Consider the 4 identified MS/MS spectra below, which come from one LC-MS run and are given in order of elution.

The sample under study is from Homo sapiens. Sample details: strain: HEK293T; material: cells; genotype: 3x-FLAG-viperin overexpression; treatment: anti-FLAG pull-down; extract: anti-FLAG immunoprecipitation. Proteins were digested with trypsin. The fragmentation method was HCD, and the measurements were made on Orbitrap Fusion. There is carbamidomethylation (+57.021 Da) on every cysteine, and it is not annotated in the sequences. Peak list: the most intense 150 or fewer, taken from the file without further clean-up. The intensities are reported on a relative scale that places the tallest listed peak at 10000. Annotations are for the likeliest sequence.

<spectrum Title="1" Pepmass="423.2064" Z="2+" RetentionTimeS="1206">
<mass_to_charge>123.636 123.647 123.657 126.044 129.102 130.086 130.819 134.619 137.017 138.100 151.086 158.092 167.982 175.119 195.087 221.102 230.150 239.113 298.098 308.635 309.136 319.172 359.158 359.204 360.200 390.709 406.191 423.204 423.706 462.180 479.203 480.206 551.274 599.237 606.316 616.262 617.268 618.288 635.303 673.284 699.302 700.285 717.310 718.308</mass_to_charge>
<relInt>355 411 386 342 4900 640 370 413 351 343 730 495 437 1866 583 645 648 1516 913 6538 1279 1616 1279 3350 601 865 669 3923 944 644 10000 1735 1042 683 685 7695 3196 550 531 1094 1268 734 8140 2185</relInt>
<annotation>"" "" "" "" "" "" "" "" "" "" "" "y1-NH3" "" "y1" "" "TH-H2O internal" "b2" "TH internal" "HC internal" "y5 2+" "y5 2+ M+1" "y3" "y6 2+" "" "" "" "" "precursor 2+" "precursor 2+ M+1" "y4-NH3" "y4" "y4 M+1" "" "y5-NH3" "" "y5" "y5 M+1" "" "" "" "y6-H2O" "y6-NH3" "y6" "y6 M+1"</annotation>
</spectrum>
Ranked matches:
1. KTHCSGR (prob. 0.99)

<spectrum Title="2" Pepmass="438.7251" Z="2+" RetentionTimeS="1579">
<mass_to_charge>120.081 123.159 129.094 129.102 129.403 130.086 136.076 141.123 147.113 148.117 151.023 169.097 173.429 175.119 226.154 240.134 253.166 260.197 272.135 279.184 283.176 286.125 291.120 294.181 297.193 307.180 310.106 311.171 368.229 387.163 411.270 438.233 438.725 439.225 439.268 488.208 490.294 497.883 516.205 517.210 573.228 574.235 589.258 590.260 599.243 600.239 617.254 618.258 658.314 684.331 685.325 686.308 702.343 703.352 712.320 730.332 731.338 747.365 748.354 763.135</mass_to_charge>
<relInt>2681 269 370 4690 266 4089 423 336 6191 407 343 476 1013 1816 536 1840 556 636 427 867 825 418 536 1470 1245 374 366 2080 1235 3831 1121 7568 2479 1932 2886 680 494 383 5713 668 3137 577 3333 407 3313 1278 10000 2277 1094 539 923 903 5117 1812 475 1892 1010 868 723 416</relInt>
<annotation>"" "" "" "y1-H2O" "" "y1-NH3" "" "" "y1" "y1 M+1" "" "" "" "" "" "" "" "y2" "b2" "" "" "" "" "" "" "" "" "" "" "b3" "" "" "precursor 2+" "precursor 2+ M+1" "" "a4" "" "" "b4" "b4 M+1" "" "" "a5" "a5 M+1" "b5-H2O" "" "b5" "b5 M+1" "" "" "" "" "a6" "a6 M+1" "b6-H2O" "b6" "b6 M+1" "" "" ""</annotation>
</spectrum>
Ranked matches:
1. RDDETIK (prob. 0.99)

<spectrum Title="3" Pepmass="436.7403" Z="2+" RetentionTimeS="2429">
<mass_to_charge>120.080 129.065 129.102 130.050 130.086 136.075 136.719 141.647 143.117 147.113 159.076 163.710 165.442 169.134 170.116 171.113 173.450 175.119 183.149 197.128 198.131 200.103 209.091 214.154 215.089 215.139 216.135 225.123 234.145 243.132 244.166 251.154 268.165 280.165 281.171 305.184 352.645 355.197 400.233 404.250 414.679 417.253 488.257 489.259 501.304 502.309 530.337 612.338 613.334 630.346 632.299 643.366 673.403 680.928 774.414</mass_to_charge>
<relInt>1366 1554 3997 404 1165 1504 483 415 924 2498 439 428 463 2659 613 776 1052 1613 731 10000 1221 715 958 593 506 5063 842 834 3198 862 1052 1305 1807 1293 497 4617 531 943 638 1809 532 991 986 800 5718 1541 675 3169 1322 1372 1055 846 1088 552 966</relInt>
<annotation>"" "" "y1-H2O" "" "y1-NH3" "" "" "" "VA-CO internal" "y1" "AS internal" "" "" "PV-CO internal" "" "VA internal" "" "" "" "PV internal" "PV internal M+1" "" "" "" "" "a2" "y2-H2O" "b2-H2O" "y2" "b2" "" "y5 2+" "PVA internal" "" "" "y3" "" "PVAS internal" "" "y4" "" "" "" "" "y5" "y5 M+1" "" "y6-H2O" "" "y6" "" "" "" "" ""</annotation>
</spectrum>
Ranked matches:
1. EIEPVASK (prob. 0.99)

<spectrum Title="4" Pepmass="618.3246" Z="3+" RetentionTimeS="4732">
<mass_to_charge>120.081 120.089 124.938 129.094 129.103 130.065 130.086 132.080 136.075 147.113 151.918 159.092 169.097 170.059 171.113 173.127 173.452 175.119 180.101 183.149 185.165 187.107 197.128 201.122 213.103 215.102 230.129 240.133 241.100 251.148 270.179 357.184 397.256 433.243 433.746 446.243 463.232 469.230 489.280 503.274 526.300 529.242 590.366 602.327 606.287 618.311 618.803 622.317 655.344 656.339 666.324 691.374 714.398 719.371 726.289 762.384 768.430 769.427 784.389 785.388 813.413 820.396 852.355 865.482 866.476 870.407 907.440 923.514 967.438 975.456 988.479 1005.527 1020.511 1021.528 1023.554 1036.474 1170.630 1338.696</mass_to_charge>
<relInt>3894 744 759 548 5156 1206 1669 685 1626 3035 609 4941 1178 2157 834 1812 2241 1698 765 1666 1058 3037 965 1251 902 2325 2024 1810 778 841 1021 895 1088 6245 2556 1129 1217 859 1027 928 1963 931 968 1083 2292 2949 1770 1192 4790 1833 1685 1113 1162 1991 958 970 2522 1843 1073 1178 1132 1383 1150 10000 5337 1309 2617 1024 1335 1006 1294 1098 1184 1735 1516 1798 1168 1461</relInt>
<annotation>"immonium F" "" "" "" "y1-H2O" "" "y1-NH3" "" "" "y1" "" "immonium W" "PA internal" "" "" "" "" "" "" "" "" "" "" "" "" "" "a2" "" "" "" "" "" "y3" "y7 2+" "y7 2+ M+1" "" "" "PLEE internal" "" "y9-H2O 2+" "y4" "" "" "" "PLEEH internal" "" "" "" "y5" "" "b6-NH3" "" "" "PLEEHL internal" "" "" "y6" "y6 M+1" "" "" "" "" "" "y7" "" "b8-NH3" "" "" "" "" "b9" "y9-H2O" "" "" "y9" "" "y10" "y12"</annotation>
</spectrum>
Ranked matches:
1. WAEKPAFGTPLEEHLK (prob. 0.99)